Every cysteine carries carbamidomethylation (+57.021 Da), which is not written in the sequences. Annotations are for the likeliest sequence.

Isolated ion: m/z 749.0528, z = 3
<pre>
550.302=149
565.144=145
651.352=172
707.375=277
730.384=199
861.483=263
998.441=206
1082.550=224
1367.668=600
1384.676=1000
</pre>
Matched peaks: 550.302: y4+, 651.352: y5+, 730.384: y6-H2O+, 861.483: y7+, 1082.550: b9+, 1384.676: b12+
Candidates, best first:
1) SLYYLTHGFSSQIPTFDLR, 60%
Measured neutral mass: 2244.137 Da

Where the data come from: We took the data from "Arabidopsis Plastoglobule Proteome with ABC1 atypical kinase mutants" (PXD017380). Sample source (organism): Arabidopsis thaliana. Experimental condition: strain: Col-0; time: 2.5 weeks growth; medium: soil, 16 hour photoperiod. The proteins underwent trypsin digestion. Acquisition was done on Q Exactive.